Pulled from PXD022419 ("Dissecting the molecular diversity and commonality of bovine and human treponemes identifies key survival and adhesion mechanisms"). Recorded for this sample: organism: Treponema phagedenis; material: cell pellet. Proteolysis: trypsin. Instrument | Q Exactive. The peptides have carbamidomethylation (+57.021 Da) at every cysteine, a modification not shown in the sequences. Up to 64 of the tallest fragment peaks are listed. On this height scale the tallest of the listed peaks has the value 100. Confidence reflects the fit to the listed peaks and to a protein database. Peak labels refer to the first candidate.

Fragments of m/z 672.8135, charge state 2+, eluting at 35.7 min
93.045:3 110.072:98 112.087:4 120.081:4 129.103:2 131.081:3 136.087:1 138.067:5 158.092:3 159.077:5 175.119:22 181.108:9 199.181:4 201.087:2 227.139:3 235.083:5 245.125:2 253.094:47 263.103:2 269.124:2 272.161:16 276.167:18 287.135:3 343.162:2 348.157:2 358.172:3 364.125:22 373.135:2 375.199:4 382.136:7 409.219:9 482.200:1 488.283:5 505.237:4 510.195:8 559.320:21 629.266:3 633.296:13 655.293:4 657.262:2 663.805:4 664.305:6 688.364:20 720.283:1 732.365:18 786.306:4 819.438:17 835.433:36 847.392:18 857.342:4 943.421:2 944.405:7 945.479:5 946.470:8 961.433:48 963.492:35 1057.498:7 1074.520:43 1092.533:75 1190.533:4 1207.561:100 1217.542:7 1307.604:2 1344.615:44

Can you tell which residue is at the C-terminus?
Residue: arginine (R).

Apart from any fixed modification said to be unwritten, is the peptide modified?
No modifications to list.

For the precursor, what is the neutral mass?
With 1.00728 as the proton mass, (m/z − 1.00728) × 2 = 1343.612 Da.

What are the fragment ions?
1207.561 y10
110.072 H immonium
1092.533 y9
253.094 b2
1344.615 parent
1074.520 y9-H2O
835.433 y7
963.492 y8
175.119 y1
364.125 b3-H2O
559.320 y5
688.364 y6
510.195 b4
946.470 y8-NH3
382.136 b3
664.305 parent-NH3²⁺
488.283 y4
235.083 b2-H2O
945.479 y8-H2O
375.199 y3
1190.533 y10-NH3
786.306 b6
857.342 b7
120.081 F immonium
663.805 parent-H2O²⁺
112.087 R-NH3 immonium
158.092 y1-NH3
629.266 a5
358.172 y3-NH3
287.135 y2-NH3
657.262 b5
348.157 internal FEA
201.087 internal EA
373.135 internal DEQ
482.200 a4

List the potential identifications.
#1 HDEQFEALAER [99%]
Another precursor seems to contribute: SAIINDVQNDTR, 2+, precursor 673.34. Ions: b2 159.077, b3 272.161, y2 276.167, y4 505.237, y5 633.296, y6 732.365, y7 847.392, y8 961.433